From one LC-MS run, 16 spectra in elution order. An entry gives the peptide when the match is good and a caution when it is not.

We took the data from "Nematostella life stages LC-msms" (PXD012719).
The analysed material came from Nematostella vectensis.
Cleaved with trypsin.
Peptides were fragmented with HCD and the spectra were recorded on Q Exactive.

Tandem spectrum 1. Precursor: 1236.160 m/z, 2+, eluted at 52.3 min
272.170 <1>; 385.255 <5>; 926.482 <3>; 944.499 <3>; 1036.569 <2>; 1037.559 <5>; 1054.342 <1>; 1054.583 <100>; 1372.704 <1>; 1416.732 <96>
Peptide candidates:
  FIDNSRKPDPFVKLYIMMGAK with an M+1 precursor [0.50]
  something else [0.50]
Peak identities: {"y8": 926.482, "y9-17": 1037.559, "y9": 1054.583, "b12": 1416.732}

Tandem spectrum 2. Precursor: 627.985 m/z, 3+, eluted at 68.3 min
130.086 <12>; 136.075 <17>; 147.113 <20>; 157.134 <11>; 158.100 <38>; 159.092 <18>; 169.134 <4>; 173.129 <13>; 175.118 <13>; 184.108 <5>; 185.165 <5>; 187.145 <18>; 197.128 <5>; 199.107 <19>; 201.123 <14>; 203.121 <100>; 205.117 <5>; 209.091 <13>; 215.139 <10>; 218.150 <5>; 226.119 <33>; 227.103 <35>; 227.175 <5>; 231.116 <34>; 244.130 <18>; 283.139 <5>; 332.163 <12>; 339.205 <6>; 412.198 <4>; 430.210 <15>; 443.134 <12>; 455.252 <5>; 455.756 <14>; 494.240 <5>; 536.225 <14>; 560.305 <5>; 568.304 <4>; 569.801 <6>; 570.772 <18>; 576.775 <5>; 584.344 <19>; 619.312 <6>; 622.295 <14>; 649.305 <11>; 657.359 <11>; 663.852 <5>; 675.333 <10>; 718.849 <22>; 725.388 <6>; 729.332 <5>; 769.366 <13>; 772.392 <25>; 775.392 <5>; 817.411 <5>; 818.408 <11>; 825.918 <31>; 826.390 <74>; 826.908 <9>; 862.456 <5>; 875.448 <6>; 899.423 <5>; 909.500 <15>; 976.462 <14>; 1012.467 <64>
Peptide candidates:
  MVTLSMLNEHHQELAK with an M+1 precursor [0.99]
Peak identities: {"y1-17": 130.086, "y1": 147.113, "y2-17": 201.123, "a2": 203.121, "y2": 218.150, "b2": 231.116, "b3": 332.163, "y11^2": 675.333, "y12^2": 718.849, "y6": 725.388, "y13^2": 775.392, "y14-17^2": 817.411, "y14^2": 825.918, "y7": 862.456, "y15^2": 875.448}

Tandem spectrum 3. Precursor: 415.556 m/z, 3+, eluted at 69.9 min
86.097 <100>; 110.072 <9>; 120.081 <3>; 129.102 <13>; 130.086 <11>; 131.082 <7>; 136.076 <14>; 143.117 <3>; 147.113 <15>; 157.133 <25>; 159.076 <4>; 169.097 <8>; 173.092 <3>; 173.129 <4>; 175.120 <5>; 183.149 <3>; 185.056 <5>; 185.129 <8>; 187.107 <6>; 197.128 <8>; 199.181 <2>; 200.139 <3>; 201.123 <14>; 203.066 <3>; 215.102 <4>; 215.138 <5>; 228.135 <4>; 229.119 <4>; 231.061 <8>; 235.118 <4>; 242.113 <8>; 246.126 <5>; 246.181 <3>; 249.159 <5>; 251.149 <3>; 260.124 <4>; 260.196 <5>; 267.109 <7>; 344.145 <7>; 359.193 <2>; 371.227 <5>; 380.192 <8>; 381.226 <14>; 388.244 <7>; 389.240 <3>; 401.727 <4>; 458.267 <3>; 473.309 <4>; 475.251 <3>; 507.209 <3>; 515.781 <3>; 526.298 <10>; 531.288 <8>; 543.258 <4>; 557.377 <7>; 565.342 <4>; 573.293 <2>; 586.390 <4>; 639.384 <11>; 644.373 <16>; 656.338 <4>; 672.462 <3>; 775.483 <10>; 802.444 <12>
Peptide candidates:
  VDDLYLHELK [0.99]
Peak identities: {"immonium L/I": 86.097, "immonium H": 110.072, "y1-18": 129.102, "y1-17": 130.086, "immonium Y": 136.076, "y1": 147.113, "a2": 187.107, "int. DL-28": 201.123, "int. DD-28": 203.066, "b2": 215.102, "int. DL": 229.119, "int. DD": 231.061, "int. LH": 251.149, "y2": 260.196, "int. HE": 267.109, "int. DDL": 344.145, "y3-18": 371.227, "int. LHE": 380.192, "y3": 389.240, "y6^2": 401.727, "y7^2": 458.267, "int. DDLY": 507.209, "y8^2": 515.781, "y4": 526.298, "int. YLHE": 543.258, "y9^2": 573.293, "y5": 639.384, "y6": 802.444}

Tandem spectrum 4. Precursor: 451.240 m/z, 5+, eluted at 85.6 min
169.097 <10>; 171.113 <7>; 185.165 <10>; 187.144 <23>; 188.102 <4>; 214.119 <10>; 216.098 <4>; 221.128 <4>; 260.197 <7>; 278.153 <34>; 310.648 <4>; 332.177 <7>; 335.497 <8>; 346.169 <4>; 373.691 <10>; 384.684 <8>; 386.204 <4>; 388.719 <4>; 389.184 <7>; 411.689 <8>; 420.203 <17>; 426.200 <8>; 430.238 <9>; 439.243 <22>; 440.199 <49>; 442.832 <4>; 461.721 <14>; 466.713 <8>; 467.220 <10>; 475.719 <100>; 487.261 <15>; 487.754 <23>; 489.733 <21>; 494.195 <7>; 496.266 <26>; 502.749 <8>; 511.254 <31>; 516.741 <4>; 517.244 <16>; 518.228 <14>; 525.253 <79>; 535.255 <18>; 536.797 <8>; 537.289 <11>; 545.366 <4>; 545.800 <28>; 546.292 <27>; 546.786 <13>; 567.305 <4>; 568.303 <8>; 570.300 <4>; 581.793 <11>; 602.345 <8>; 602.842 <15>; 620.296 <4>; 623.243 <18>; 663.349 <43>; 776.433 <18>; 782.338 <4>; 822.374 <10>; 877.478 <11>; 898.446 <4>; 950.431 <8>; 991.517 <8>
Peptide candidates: unknown

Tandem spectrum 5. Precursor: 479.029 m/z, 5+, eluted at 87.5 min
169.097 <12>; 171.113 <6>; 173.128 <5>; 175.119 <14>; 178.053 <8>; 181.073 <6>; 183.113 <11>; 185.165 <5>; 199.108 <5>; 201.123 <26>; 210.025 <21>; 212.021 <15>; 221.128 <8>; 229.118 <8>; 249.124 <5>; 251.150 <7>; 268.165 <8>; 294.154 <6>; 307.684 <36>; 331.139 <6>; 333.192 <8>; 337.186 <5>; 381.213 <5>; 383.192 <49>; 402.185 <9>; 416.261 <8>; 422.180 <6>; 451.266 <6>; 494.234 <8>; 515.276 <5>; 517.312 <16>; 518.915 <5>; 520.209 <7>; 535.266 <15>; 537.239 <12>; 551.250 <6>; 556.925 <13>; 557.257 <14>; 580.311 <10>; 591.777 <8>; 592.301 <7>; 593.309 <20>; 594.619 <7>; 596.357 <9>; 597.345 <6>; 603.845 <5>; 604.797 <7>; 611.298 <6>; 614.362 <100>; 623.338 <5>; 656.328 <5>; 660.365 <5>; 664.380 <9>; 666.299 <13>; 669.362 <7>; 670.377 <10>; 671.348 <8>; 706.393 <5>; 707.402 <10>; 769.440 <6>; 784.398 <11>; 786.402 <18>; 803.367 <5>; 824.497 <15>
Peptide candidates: no peptide assigned

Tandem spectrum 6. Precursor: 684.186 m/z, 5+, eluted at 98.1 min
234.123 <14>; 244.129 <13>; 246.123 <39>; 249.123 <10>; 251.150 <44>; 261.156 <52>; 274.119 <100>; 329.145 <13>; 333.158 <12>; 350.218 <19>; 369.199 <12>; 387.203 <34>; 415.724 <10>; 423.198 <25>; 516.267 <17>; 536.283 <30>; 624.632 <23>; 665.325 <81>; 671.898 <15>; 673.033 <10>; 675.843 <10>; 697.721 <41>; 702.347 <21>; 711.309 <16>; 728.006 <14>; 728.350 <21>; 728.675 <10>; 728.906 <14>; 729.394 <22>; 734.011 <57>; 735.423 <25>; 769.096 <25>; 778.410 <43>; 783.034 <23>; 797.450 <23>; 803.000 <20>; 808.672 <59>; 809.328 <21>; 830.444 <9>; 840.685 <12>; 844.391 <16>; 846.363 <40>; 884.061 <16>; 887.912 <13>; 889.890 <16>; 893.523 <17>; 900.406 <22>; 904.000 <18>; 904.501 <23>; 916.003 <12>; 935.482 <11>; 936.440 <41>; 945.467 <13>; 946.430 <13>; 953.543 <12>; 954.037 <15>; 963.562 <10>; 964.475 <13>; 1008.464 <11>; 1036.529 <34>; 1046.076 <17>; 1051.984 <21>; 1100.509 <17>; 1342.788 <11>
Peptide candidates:
  LHVKPSISTFTLGQVNVHNPFVRVGVLVDNK with an M+2 precursor [0.90]
Peak identities: {"y2-17": 244.129, "b2": 251.150, "y2": 261.156, "int. VDN": 329.145, "b3": 350.218, "y12^2": 671.898, "y19^3": 697.721, "y13^2": 728.906, "y20^3": 735.423, "y21^3": 769.096, "y14^2": 797.450, "y16^2": 904.000, "y16^2 iso1": 904.501, "y17^2": 953.543, "y17^2 iso1": 954.037, "b9": 963.562, "y19^2": 1046.076, "y12": 1342.788}

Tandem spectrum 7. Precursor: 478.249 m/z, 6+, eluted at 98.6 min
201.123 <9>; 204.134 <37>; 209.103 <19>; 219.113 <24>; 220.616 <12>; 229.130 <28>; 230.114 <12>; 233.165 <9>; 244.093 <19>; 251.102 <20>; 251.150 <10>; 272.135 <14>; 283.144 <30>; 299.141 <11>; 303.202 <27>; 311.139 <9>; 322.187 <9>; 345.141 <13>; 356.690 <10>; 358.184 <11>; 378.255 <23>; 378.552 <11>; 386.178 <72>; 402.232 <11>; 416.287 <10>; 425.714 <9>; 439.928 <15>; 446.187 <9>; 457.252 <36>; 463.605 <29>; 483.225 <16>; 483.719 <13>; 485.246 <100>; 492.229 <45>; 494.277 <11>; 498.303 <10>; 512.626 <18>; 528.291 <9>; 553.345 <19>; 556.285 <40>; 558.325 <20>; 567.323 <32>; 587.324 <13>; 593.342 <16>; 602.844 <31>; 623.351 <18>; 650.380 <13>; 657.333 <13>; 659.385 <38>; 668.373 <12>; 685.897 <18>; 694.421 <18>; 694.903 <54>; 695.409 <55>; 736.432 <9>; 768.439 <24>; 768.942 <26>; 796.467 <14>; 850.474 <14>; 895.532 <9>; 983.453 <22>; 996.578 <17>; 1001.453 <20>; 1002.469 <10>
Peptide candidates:
  DRNVATTQDYYFALAHTVKDHLVGK with an M+2 precursor [0.99]
Peak identities: {"int. TV": 201.123, "y2": 204.134, "int. AH": 209.103, "int. FA": 219.113, "int. TQ": 230.114, "int. QD": 244.093, "int. HL": 251.150, "b2": 272.135, "int. YF-28": 283.144, "y3": 303.202, "int. YF": 311.139, "int. LAH": 322.187, "int. TQD": 345.141, "a3": 358.184, "y10^3": 378.552, "b3": 386.178, "y11^3": 402.232, "y4": 416.287, "y12^3": 439.928, "int. TTQD": 446.187, "a4": 457.252, "y13^3": 463.605, "b4": 485.246, "b9-18^2": 492.229, "y14^3": 512.626, "a5": 528.291, "y5": 553.345, "b5": 556.285, "y10-18^2": 558.325, "y10^2": 567.323, "y11^2": 602.844, "y12-18^2": 650.380, "b6": 657.333, "y12^2": 659.385, "y6": 668.373, "y13-18^2": 685.897, "y13^2": 694.903, "y13^2 iso1": 695.409, "y14^2": 768.439, "y14^2 iso1": 768.942, "y7": 796.467, "y8": 895.532, "b9-18": 983.453, "y9": 996.578}

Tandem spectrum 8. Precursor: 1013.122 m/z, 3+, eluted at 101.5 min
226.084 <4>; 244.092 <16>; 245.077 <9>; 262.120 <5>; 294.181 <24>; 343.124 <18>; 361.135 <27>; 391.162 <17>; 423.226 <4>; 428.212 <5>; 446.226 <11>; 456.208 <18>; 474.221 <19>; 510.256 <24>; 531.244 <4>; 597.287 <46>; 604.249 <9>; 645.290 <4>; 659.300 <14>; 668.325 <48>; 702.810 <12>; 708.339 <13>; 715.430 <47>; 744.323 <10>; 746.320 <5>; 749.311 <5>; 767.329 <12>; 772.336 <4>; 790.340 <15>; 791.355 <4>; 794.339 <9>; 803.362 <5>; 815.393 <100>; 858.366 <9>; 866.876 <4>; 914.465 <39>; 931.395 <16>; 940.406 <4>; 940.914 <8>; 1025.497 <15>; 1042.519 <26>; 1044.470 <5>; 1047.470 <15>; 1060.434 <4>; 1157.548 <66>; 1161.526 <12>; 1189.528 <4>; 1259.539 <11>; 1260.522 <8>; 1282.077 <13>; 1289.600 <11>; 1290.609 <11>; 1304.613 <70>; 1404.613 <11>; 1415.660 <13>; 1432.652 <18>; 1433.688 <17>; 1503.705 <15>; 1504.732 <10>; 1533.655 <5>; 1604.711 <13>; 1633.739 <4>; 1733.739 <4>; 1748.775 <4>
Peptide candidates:
  SASDLGQMKENQDEAQFDQVFASSEFK with an M+1 precursor [0.99]
Peak identities: {"int. EN-18": 226.084, "int. EN": 244.092, "int. DE": 245.077, "y2": 294.181, "b4-18": 343.124, "b4": 361.135, "int. QFD": 391.162, "y3": 423.226, "a5": 446.226, "b5-18": 456.208, "b5": 474.221, "y4": 510.256, "b6": 531.244, "y5": 597.287, "b12^2": 645.290, "b7": 659.300, "y6": 668.325, "b13^2": 702.810, "y12-17^2": 708.339, "b14^2": 767.329, "b8-18": 772.336, "b8": 790.340, "b15-17^2": 794.339, "y7": 815.393, "b16-17^2": 858.366, "b16^2": 866.876, "y8": 914.465, "b17-18^2": 931.395, "b17^2": 940.406, "b17^2 iso1": 940.914, "y9-17": 1025.497, "y9": 1042.519, "b10": 1047.470, "y10": 1157.548, "b11": 1161.526, "y20^2": 1189.528, "y22^2": 1282.077, "b12": 1289.600, "b12 iso1": 1290.609, "y11": 1304.613, "b13": 1404.613, "y12-17": 1415.660, "y12": 1432.652, "y13": 1503.705, "b14": 1533.655, "b15": 1604.711}

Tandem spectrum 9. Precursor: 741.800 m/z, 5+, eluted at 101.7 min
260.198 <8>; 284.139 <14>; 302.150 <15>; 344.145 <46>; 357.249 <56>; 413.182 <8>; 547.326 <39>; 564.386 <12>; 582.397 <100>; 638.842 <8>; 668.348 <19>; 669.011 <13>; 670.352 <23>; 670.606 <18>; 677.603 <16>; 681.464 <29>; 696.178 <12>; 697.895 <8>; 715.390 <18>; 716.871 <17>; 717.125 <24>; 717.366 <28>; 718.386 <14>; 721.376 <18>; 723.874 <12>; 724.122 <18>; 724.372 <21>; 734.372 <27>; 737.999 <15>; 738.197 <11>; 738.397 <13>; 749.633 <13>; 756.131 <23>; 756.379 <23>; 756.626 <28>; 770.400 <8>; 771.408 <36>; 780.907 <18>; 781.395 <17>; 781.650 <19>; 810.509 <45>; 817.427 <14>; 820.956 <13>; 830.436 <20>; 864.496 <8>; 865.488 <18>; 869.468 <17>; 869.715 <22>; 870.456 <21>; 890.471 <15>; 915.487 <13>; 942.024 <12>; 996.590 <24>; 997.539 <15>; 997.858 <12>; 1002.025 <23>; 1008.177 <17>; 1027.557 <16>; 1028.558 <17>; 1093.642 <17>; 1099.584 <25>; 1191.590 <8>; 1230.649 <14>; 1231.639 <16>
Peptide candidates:
  DLDLKKPIYQSTC(cam)LYGHFKPGFPWEVPKPLK with an M+3 precursor [0.90]
Peak identities: {"y2": 260.198, "int. PGF": 302.150, "b3": 344.145, "y3": 357.249, "int. PWE": 413.182, "y9^2": 547.326, "y5": 582.397, "y6": 681.464, "y12^2": 697.895, "y7": 810.509, "b22^3": 870.456, "y8": 996.590, "y9": 1093.642, "b21^2": 1231.639}

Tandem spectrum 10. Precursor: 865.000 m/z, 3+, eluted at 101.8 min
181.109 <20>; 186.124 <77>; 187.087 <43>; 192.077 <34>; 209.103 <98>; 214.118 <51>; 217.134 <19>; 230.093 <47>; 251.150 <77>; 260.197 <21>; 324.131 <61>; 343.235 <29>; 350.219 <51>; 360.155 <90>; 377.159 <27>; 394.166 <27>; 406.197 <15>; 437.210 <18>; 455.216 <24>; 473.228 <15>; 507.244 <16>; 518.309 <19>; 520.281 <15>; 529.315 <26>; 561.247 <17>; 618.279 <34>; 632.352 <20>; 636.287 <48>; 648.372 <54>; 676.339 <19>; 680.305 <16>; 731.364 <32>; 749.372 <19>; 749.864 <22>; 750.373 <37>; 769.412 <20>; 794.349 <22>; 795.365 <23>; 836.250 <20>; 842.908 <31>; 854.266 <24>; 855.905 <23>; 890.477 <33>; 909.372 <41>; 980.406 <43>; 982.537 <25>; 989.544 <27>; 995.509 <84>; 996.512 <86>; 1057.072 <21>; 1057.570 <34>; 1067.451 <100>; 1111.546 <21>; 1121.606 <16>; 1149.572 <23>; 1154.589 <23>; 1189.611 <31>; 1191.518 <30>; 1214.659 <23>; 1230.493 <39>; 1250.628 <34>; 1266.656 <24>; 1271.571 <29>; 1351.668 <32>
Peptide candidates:
  YC(cam)DSNSGSPFDMYSADNC(cam)MEIK with an M+2 precursor [0.85]
  YC(cam)DSN(deam)SGSPFDMYSADNC(cam)MEIK with an M+1 precursor [0.05]
The 1 Da shift has two readings: isotope or deamidation.
Peak identities for the leading candidate: {"y2": 260.197, "y4": 520.281, "y5": 680.305, "y6": 794.349, "b8-17": 854.266, "y7": 909.372, "y8": 980.406, "y9": 1067.451, "y10": 1230.493}

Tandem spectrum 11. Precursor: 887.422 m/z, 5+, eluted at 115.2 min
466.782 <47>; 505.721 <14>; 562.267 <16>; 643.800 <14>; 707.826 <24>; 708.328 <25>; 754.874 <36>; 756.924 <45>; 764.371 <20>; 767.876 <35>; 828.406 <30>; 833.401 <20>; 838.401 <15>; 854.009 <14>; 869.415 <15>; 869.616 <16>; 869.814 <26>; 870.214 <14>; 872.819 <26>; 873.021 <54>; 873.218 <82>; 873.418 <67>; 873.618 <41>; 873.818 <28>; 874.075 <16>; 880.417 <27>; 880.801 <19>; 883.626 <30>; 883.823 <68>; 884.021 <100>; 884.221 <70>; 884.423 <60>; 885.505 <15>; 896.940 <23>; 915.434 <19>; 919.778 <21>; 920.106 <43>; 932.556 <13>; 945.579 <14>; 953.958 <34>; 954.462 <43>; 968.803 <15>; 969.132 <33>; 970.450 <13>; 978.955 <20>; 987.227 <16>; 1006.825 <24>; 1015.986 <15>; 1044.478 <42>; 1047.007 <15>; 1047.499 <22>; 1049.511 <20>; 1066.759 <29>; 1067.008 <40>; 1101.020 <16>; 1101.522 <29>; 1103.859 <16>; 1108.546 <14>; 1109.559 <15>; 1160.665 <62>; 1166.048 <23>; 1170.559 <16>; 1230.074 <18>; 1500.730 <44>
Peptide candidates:
  APGFDDRHNLYQLFHYLN(deam)HWNHFGSC(cam)YRPAALNIMR with an M+1 precursor [0.45]
  APGFDDRHNLYQLFHYLNHWN(deam)HFGSC(cam)YRPAALNIMR with an M+1 precursor [0.30]
  APGFDDRHNLYQLFHYLNHWNHFGSC(cam)YRPAALNIMR with an M+2 precursor [0.15]
  something else [0.10]
The 1 Da shift has two readings: isotope or deamidation.
Peak identities for the leading candidate: {"b9^2": 505.721, "b10^2": 562.267, "b11^2": 643.800, "b12^2": 707.826, "b12^2 iso1": 708.328, "y13^2": 754.874, "b13^2": 764.371, "y14^2": 828.406, "y35^5": 873.021, "y35^5 iso1": 873.218, "y35^5 iso2": 873.418, "y35^5 iso3": 873.618, "precursor-18^5": 883.626, "precursor-17^5": 883.823, "precursor-17^5 iso1": 884.021, "precursor-17^5 iso2": 884.221, "precursor-17^5 iso3": 884.423, "y8": 885.505, "y15^2": 896.940, "y22^3": 920.106, "y16^2": 953.958, "y16^2 iso1": 954.462, "y23^3": 969.132, "b16-18^2": 978.955, "y24^3": 1006.825, "y17^2": 1047.007, "y17^2 iso1": 1047.499, "y25^3": 1049.511, "y26^3": 1103.859, "b19^2": 1170.559, "y24-18^2": 1500.730}

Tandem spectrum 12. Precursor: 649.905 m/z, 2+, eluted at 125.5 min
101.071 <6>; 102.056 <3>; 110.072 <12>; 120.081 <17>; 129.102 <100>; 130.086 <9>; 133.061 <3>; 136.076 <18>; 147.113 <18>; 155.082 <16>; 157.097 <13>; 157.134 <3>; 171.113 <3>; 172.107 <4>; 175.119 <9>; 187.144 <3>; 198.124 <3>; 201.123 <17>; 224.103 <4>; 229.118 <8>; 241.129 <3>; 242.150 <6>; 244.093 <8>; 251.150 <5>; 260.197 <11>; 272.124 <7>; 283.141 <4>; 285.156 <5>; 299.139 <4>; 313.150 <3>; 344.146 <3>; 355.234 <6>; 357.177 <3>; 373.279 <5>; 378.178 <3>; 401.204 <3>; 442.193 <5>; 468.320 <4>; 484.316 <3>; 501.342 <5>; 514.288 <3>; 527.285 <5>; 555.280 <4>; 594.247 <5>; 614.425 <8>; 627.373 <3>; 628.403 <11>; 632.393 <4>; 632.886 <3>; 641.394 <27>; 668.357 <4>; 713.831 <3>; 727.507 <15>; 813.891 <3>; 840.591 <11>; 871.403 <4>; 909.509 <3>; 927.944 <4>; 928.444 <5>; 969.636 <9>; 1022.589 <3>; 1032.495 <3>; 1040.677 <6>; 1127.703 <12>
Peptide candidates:
  (carb)-KSAEILLQLLK [0.90]
Peak identities: {"immonium Q": 101.071, "immonium E": 102.056, "y1-18": 129.102, "y1-17": 130.086, "y1": 147.113, "b1": 172.107, "b2-18": 241.129, "y2": 260.197, "b3-17": 313.150, "int. LLQ": 355.234, "y3": 373.279, "int. SAEI": 401.204, "b4-17": 442.193, "int. ILLQ": 468.320, "y4-17": 484.316, "y4": 501.342, "b5-17": 555.280, "y5": 614.425, "precursor-17^2": 641.394, "b6-17": 668.357, "y6": 727.507, "y7": 840.591, "b8-17": 909.509, "y8": 969.636, "b9-17": 1022.589, "y9": 1040.677, "y10": 1127.703}

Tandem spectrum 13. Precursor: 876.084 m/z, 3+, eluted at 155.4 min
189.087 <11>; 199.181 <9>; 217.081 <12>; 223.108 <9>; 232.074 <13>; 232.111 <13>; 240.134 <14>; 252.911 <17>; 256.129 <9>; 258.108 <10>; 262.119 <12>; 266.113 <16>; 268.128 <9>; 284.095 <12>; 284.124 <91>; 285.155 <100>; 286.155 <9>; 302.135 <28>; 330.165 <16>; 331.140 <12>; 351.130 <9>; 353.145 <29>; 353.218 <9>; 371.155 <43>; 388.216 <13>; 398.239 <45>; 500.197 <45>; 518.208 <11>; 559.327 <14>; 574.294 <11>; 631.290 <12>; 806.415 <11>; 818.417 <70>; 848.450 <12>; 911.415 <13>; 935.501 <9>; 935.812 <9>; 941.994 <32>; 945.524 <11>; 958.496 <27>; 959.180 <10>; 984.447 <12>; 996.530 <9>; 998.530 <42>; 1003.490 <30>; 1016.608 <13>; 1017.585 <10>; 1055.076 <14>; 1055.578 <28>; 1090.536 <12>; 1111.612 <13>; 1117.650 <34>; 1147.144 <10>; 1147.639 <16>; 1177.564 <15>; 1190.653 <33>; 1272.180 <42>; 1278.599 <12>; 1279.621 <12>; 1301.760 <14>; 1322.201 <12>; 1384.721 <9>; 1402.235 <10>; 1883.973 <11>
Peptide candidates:
  (carb)-QLLFNFPADQMTSSGQPFWSGPK [0.90]
Peak identities: {"b2-17": 268.128, "int. PAD": 284.124, "b2": 285.155, "int. WSG": 331.140, "y4": 388.216, "b3": 398.239, "y5": 574.294, "y12-17^2": 631.290, "b6": 806.415, "y7": 818.417, "y18^2": 984.447, "y9": 1003.490, "y10": 1090.536, "y11": 1177.564, "y12": 1278.599}

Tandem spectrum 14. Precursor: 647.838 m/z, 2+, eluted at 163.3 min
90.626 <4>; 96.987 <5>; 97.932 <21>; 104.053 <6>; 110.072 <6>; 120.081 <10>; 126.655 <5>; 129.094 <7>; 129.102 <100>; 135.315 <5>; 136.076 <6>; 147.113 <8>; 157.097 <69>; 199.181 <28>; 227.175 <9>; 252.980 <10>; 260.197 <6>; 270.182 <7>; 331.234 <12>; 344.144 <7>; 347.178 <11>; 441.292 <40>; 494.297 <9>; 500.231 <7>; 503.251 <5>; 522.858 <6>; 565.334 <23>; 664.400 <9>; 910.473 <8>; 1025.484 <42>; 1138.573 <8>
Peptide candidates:
  (carb)-LIDDMVAYALK [0.90]
Peak identities: {"immonium M": 104.053, "a1": 129.102, "immonium Y": 136.076, "y1": 147.113, "b1": 157.097, "y2": 260.197, "b2": 270.182, "y3": 331.234, "int. IDD": 344.144, "y4": 494.297, "b4": 500.231, "y5": 565.334, "y6": 664.400, "y8": 910.473, "y9": 1025.484, "y10": 1138.573}

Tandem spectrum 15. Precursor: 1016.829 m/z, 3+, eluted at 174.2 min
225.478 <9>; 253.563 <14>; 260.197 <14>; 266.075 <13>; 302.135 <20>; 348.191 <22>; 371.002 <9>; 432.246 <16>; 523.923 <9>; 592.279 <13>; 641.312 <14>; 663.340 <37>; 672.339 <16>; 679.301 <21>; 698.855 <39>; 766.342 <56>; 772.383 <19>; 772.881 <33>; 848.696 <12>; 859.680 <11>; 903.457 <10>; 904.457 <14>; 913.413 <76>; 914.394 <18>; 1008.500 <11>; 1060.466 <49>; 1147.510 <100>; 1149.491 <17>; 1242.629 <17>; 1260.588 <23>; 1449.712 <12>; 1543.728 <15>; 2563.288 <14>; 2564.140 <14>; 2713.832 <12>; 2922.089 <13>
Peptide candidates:
  TVFVNNLDPEITAEMLLSFFSSC(cam)GDIK with an M+1 precursor [0.90]
Peak identities: {"y2": 260.197, "int. TAE": 302.135, "b3": 348.191, "y4": 432.246, "y5": 592.279, "int. PEITAE": 641.312, "y6": 679.301, "y7": 766.342, "b8": 903.457, "b8 iso1": 904.457, "y8": 913.413, "y9": 1060.466, "y10": 1147.510, "b11": 1242.629, "y11": 1260.588}

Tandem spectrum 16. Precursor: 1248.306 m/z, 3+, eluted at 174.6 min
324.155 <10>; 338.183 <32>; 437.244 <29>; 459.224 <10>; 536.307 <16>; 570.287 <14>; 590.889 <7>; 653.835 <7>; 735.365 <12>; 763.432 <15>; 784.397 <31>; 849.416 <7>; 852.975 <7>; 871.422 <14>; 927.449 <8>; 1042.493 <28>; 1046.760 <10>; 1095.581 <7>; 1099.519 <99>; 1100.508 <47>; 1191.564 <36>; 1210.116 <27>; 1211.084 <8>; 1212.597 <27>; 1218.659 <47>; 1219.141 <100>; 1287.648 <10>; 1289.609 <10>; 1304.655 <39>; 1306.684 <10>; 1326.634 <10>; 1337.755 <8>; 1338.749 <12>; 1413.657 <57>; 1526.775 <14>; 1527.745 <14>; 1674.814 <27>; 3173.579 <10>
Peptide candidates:
  VDIQNPVFDYIPPELVN(deam)LFISNIGGNSPSYVYR with an M+2 precursor [0.60]
  VDIQNPVFDYIPPELVNLFISNIGGNSPSYVYR with an M+3 precursor [0.25]
  something else [0.15]
The 1 Da shift has two readings: isotope or deamidation.
Peak identities for the leading candidate: {"int. PPE": 324.155, "y2": 338.183, "y3": 437.244, "int. PVFD": 459.224, "int. PPELV": 536.307, "b5": 570.287, "int. PVFDYI": 735.365, "y6": 784.397, "y7": 871.422, "y9": 1042.493, "y10": 1099.519, "b10": 1191.564, "y22-18^2": 1210.116, "y11": 1212.597, "y22^2": 1219.141, "b11-17": 1287.648, "b11": 1304.655, "y12": 1326.634, "y13": 1413.657, "y14": 1526.775}